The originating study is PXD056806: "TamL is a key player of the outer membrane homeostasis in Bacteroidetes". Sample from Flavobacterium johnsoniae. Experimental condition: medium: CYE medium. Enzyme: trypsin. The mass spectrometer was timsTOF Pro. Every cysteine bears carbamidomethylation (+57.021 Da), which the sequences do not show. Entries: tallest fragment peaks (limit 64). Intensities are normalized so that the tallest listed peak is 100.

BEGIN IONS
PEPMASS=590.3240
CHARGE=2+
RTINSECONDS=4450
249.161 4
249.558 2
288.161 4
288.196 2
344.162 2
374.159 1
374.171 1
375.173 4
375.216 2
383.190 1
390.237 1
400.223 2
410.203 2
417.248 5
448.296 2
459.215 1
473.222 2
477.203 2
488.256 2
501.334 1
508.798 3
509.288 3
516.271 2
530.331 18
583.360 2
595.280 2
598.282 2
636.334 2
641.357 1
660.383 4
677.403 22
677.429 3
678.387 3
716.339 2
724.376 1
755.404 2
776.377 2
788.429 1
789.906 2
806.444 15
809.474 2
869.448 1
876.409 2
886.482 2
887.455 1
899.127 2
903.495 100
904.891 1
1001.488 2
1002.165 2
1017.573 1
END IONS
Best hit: YLPEFIELR
Confidence: almost certain, 99%
Formula: C57H86N12O15; Monoisotopic mass: 1178.6336 Da; Error: -0.1 ppm; Intensity explained: 70%; Bond coverage: 6 of 8; Protein match: Uroporphyrinogen decarboxylase (hemE, A5FLE7); Position in protein: 30-38; Precursor neutral mass: 1178.633 Da; Order not fixed by the main ion series: E7-R9
Interpreted peaks: 903.495 y7, 677.403 y5, 530.331 y4, 806.444 y6, 417.248 y3, 660.383 y5-NH3, 249.161 a2, 508.798 y8 2+, 886.482 y7-NH3, 400.223 y3-NH3, 374.171 int PEF, 788.429 y6-H2O